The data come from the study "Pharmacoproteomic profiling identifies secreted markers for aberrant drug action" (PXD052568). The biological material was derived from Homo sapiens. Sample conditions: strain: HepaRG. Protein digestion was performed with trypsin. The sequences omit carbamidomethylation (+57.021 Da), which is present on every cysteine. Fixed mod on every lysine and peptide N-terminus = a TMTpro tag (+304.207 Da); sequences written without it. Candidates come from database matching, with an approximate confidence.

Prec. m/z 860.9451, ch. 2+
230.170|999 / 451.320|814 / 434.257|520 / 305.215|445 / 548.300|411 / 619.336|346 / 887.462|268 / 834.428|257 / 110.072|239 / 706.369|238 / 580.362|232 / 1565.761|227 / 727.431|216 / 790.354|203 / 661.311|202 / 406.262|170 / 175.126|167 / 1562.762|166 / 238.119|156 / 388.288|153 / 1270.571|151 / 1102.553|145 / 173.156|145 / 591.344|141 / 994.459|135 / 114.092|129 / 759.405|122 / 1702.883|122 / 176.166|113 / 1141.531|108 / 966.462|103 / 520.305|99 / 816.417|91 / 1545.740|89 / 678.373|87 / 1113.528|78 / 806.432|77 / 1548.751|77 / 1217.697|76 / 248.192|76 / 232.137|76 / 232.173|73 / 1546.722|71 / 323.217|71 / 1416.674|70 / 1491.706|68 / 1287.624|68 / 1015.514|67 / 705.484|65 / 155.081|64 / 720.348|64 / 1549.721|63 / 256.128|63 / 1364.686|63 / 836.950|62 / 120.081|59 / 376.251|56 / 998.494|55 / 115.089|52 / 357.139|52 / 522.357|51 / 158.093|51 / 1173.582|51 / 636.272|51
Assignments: 451.320 (y1), 580.362 (y2), 727.431 (y3), 887.462 (y4), 1015.514 (y5), 1102.553 (y6), 1173.582 (y7), 1287.624 (y8), 434.257 (b1), 548.300 (b2), 619.336 (b3), 706.369 (b4), 834.428 (b5), 994.459 (b6), 1141.531 (b7), 1270.571 (b8), 998.494 (y5-17), 816.417 (b5-18), 406.262 (a1), 520.305 (a2), 591.344 (a3), 678.373 (a4), 806.432 (a5), 966.462 (a6), 1113.528 (a7), 120.081 (Imm-F), 305.215 (cleaved tag)
Peptide call: ENASQCFEK (very high, 99%)
Precursor mass error: +0.5 ppm; Intensity explained: 54%; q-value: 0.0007; From protein: RNA polymerase-associated protein CTR9 homolog (CTR9, Q6PD62); Organism: Homo sapiens; Neutral mass: 1719.876 Da; Residues the ladder does not order: none